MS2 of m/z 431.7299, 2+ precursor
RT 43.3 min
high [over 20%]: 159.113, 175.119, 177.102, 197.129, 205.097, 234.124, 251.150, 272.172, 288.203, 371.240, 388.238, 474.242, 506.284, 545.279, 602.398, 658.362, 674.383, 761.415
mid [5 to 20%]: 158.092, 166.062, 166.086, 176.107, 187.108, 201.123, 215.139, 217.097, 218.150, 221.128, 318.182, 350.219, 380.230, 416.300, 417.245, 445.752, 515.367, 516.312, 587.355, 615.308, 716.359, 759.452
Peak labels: {"175.119": "y1 +R", "474.242": "y4 +GQN", "545.279": "y5 +A", "658.362": "y6 +L", "205.097": "b2 +GF", "318.182": "b3 +L", "158.092": "y1-NH3", "177.102": "a2"}
Top candidate: GFLAGQNR (highly likely)
Modifications: none
Chemical formula: C37H59N13O11
Theoretical neutral mass: 861.4457 Da
Bond coverage: 4 of 7
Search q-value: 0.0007
Protein: Protoporphyrinogen IX oxidase (SPO3893, Q5LLM9)
Position in protein: 115-122
Stretches of unproven order: G1-F2, G5-N7

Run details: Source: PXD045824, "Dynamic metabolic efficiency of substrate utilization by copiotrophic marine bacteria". Species in the dataset: Alteromonas macleodii and Ruegeria pomeroyi DSS-3. Sample conditions: strain: DSS-3; material: cells; medium: glucose + acetate. The sample was digested using trypsin. Which instrument? Orbitrap Fusion.